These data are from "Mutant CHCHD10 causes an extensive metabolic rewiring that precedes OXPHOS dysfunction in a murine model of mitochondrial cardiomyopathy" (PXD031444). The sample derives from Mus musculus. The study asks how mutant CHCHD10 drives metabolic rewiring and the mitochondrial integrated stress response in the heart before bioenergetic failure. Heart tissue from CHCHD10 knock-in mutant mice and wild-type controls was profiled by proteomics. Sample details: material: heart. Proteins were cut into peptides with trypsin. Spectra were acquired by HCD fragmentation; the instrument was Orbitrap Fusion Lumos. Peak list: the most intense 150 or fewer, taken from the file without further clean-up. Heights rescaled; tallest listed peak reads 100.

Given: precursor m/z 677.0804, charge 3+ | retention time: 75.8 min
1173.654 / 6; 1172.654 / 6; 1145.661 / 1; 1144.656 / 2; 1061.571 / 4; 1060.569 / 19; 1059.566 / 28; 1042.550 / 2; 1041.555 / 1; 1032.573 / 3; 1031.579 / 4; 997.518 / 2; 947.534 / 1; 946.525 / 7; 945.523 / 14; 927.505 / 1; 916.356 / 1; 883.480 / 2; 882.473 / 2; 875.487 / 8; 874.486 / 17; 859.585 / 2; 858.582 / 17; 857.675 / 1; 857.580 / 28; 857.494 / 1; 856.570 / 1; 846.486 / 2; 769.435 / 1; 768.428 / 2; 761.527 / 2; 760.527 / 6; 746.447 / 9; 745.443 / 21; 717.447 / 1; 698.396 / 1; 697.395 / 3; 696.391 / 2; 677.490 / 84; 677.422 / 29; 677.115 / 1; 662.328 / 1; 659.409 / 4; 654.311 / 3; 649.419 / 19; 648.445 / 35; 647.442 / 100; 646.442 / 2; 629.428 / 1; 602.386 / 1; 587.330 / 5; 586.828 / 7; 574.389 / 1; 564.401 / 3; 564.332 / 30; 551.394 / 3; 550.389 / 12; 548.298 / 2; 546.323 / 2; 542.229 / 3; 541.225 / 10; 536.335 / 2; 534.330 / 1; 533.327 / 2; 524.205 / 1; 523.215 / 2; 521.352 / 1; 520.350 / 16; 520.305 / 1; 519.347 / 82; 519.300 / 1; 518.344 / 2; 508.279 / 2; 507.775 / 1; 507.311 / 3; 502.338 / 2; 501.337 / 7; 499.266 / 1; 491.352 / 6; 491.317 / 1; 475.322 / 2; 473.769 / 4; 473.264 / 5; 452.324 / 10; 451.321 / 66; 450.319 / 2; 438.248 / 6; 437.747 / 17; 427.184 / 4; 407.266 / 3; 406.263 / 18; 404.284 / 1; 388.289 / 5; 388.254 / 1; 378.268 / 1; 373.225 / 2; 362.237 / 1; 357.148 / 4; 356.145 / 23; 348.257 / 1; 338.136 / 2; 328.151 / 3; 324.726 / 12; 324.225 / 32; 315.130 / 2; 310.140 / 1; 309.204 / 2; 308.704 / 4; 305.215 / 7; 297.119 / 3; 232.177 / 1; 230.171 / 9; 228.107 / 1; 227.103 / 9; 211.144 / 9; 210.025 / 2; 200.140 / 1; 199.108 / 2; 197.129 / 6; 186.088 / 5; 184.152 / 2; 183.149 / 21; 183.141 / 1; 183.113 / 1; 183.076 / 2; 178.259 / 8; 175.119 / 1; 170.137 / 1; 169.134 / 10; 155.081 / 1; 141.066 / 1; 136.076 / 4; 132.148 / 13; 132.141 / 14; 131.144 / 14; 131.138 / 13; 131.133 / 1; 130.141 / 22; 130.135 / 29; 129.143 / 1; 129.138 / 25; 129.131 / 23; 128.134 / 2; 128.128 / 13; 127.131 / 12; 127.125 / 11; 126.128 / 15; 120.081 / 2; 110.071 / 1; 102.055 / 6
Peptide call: [TMTpro]-TIPEEANIPIPVK[TMTpro]
Certainty: firm
Competing matches: none
Formula: C81[13C]14H159N17[15N]4O26; Monoisotopic mass: 2028.2116 Da; Error: +3.8 ppm; Bond coverage: 11 of 12; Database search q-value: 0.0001; Source protein: Peptidyl-glycine alpha-amidating monooxygenase (Pam, P97467); Residues: 344-356; Neutral mass: 2028.219 Da
Explained peaks:
m/z 102.055: imm E
m/z 126.128: reporter
m/z 127.125: reporter
m/z 127.131: reporter
m/z 128.128: reporter
m/z 128.134: reporter
m/z 129.131: reporter
m/z 129.138: reporter
m/z 129.143: reporter
m/z 130.135: reporter
m/z 130.141: reporter
m/z 131.133: reporter
m/z 131.138: reporter
m/z 131.144: reporter
m/z 132.141: reporter
m/z 132.148: reporter
m/z 169.134: internal-PV-CO
m/z 170.137: internal-PV-CO iso1
m/z 183.149: internal-IP-CO
m/z 184.152: internal-IP-CO iso1
m/z 186.088: internal-AN
m/z 197.129: internal-PV
m/z 199.108: internal-PE-CO
m/z 211.144: internal-IP
m/z 227.103: internal-PE
m/z 228.107: internal-PE iso1
m/z 297.119: internal-EAN-H2O
m/z 305.215: tag ion
m/z 315.130: internal-EAN
m/z 324.225: y3++
m/z 324.726: y3++ iso1
m/z 338.136: internal-PEE-H2O
m/z 356.145: internal-PEE
m/z 357.148: internal-PEE iso1
m/z 378.268: a1
m/z 406.263: b1
m/z 407.266: internal-PIPV
m/z 427.184: internal-PEEA
m/z 451.321: y1
m/z 452.324: y1 iso1
m/z 491.352: a2
m/z 501.337: b2-H2O
m/z 502.338: b2-H2O iso1
m/z 519.347: b2
m/z 520.350: b2 iso1
m/z 521.352: b2 iso2
m/z 541.225: internal-PEEAN
m/z 542.229: internal-PEEAN iso1
m/z 550.389: y2
m/z 551.394: y2 iso1
m/z 629.428: y3-H2O
m/z 647.442: y3
m/z 648.445: y3 iso1
m/z 654.311: internal-PEEANI
m/z 717.447: a4
m/z 745.443: b4
m/z 746.447: b4 iso1
m/z 760.527: y4
m/z 761.527: y4 iso1
m/z 846.486: a5
m/z 857.580: y5
m/z 858.582: y5 iso1
m/z 859.585: y5 iso2
m/z 874.486: b5
m/z 875.487: b5 iso1
m/z 927.505: b6-H2O
m/z 945.523: b6
m/z 946.525: b6 iso1
m/z 947.534: b6 iso2
m/z 1041.555: b7-H2O
m/z 1042.550: b7-H2O iso1
m/z 1059.566: b7
m/z 1060.569: b7 iso1
m/z 1061.571: b7 iso2
m/z 1144.656: a8
m/z 1145.661: a8 iso1
m/z 1172.654: b8
m/z 1173.654: b8 iso1